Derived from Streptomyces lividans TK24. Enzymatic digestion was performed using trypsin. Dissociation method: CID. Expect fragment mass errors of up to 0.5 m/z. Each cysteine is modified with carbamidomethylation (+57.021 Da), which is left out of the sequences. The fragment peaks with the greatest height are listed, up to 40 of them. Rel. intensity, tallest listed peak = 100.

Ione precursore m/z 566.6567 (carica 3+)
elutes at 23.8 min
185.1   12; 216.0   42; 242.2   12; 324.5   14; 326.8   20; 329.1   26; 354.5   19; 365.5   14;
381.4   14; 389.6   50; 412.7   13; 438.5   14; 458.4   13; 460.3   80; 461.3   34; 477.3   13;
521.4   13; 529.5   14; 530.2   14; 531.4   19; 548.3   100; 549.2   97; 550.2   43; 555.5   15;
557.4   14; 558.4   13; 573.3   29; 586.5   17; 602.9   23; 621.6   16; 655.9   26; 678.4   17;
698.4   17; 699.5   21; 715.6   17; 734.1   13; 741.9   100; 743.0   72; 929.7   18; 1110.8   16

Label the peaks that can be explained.
y14 2+ (741.9); y5 (460.3); y4 (389.6); b2 (216.0); y5 isotope (461.3); y6 (573.3); y9 (929.7); y13 2+ (678.4); b6 (698.4); y12 2+ (621.6); y6-H2O (555.5); y11 2+ or a5 (557.4)

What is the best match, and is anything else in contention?
SQQIQIAEKVLAGQGK
Estimated probability: 0.99
Lower-ranked matches: none in contention

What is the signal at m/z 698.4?
m/z 698.4 is due to b6, that is, the first 6 residues (SQQIQI), charge 1+.

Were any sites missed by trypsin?
Missed cleavage count: 1; located after K9.

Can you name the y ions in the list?
y4, y5, y6, y9, y12, y13 and y14.